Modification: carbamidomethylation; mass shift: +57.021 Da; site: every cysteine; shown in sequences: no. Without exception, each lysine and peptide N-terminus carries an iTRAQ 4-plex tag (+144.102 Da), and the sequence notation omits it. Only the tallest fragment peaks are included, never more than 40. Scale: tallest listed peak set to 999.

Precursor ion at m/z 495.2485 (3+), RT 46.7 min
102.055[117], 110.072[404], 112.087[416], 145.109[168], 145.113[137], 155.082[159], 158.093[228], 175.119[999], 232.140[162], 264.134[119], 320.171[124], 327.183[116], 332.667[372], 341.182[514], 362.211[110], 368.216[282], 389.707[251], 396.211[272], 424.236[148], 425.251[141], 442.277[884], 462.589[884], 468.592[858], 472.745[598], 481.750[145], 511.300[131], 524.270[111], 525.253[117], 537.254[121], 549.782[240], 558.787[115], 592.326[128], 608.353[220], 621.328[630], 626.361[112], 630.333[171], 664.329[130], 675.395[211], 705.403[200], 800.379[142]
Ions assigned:
102.06	imm. E
110.07	imm. H
112.09	imm. R-NH3
145.11	whole tag
155.08	internal PG
158.09	y1-NH3
175.12	y1
332.67	b5-NH3(2+)
341.18	b5(2+)
368.22	a3
389.71	b6(2+)
396.21	b3
425.25	y4-NH3
442.28	y4
462.59	parent-H3PO4(3+)
472.75	b8-H3PO4(2+)
511.30	y5-H3PO4
525.25	b4
549.78	b10-H3PO4(2+)
608.35	y6-H3PO4
664.33	b5-NH3
705.40	y7-H3PO4
Rank 1: GGHERPPS[Phospho]PGLR
How sure: 99%
Calculated mass: 1482.7215 Da
Precursor error: +1.5 ppm
Matched intensity: 68%
Cleavages seen: 6 of 11
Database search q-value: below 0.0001
Source protein: Pleckstrin homology-like domain family B member 1 (Phldb1, Q6PDH0)
Residues: 318-329

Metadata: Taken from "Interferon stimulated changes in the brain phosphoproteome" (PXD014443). The sample originates from Mus musculus. The sample: material: primary astrocytes; extract: singly phosphorylated peptides; fraction: 2. Proteins were digested with trypsin. The measurements were made on Q Exactive.